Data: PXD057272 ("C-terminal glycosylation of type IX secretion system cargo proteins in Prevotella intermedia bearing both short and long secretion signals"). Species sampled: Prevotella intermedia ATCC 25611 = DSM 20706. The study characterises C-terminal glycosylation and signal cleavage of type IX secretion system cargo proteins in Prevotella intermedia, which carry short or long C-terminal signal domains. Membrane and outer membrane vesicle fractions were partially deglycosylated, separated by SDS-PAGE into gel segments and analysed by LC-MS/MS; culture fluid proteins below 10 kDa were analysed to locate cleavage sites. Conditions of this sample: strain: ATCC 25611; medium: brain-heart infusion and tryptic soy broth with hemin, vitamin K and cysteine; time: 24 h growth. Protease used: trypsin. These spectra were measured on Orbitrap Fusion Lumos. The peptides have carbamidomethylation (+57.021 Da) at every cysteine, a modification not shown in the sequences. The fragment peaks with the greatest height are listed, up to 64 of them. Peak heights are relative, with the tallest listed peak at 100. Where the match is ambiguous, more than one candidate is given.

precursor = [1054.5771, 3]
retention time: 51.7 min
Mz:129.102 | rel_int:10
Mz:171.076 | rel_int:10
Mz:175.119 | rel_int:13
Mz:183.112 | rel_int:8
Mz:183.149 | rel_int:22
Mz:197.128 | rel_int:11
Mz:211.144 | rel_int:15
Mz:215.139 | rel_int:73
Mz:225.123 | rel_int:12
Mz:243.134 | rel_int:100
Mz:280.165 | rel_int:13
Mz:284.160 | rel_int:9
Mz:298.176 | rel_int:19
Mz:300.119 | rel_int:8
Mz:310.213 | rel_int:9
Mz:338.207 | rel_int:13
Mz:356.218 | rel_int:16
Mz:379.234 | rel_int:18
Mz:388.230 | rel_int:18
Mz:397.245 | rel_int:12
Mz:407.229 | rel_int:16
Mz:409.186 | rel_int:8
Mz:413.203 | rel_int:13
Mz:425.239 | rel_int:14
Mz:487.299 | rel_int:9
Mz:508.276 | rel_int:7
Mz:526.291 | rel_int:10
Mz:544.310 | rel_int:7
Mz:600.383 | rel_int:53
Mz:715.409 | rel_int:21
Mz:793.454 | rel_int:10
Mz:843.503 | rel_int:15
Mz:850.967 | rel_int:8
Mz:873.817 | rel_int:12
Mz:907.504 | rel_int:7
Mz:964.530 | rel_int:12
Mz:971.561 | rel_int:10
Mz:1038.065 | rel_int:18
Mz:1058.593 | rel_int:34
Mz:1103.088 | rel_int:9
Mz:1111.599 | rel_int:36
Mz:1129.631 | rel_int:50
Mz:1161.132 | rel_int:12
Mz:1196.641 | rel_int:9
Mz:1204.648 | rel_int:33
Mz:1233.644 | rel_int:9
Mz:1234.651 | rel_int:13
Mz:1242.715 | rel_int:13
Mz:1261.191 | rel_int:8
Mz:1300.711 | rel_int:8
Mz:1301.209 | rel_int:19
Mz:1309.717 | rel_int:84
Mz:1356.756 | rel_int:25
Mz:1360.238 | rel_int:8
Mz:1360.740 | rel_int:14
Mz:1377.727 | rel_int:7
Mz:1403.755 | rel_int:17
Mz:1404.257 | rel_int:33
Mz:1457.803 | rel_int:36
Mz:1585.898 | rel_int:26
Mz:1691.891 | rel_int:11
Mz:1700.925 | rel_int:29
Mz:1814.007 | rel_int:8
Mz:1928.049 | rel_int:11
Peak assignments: {"175.119": "y(1) +R", "388.230": "y(3) +NV", "487.299": "y(4) +V", "600.383": "y(5) +L", "715.409": "y(6) +D", "843.503": "y(7) +K", "971.561": "y(8) +Q", "1058.593": "y(9) +S", "1129.631": "y(10) +A", "1242.715": "y(11) +I", "1356.756": "y(12) +N", "1457.803": "y(13) +T", "1585.898": "y(14) +K", "793.454": "y(14)++", "1700.925": "y(15) +D", "850.967": "y(15)++", "1814.007": "y(16) +I", "907.504": "y(16)++", "1928.049": "y(17) +N", "964.530": "y(17)++", "1038.065": "y(18)++ +F", "1111.599": "y(19)++ +F", "1161.132": "y(20)++ +V", "1204.648": "y(21)++ +S", "1261.191": "y(22)++ +I", "1309.717": "y(23)++ +P", "1360.238": "y(24)++ +T", "1403.755": "y(25)++ +S", "243.134": "b(2) +EL", "356.218": "b(3) +I", "1103.088": "y(19)-NH3++", "1300.711": "y(23)-H2O++", "1301.209": "y(23)-NH3++", "225.123": "b(2)-H2O", "338.207": "b(3)-H2O", "425.239": "b(4)-H2O", "526.291": "b(5)-H2O", "215.139": "a(2)", "183.149": "internal-PI-CO", "211.144": "internal-PI", "280.165": "internal-PIS-H2O", "298.176": "internal-PIS", "397.245": "internal-PISV", "409.186": "internal-FFN", "544.310": "internal-PISVF", "1360.740": "y(24)++ 13C", "1404.257": "y(25)++ 13C"}
Likeliest peptide: ELISTPISVFFNIDKTNIASQKDLVNVR (prob. 0.99)
Mods: none
Calculated mass: 3160.7132 Da
Error: -1.2 ppm
Cleavages seen: 25 of 27
Precursor neutral mass: 3160.709 Da